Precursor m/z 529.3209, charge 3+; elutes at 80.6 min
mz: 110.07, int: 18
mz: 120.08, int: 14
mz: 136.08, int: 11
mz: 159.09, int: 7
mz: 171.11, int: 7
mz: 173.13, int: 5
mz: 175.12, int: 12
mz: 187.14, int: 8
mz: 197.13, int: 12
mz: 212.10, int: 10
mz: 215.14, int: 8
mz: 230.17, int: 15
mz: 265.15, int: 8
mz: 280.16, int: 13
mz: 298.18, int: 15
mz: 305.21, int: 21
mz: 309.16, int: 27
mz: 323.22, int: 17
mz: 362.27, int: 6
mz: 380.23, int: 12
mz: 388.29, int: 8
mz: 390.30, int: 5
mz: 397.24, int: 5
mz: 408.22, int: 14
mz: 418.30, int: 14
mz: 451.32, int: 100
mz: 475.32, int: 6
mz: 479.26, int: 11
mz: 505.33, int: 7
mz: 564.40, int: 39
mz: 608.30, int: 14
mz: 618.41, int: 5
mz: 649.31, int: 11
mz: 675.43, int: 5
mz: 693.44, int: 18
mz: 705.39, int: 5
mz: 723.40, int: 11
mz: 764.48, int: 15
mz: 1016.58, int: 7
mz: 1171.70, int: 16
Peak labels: {"y1 +K(tmtpro)": 451.32, "y2 +L": 564.40, "y3 +E": 693.44, "y4 +A": 764.48, "y8": 1171.70, "b2 +LT": 215.14, "b7": 723.40, "y3-18": 675.43, "b2-18": 197.13, "b3-18": 298.18, "b4-18": 397.24, "b7-18": 705.39, "a2": 187.14, "int(VA)": 171.11, "int(PN)": 212.10, "int(PPN)": 309.16, "int(VPPN)": 408.22, "int(PPNVA)": 479.26, "int(PPNVAE)": 608.30, "cleaved tag": 305.21}
Call: LTTVPPNVAELK(tmtpro)
Match probability: 0.99
Mass error: -0.2 ppm
Bond coverage: 7 of 11
Precursor neutral mass: 1584.941 Da
Order taken from the database: L1-T2, T3-V4, P5-N7

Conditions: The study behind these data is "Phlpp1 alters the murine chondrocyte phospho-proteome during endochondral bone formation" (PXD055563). Source species: Mus musculus. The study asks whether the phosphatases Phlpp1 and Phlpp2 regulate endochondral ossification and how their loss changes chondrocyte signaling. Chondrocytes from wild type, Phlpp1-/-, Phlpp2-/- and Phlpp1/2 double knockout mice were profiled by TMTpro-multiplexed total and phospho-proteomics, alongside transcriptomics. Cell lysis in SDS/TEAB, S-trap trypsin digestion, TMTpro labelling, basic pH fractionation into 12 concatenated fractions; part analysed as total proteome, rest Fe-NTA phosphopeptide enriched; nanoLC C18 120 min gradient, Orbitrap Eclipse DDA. Recorded for this sample: material: chondrocytes; extract: total protein (unenriched); fraction: 01. The proteins underwent trypsin digestion.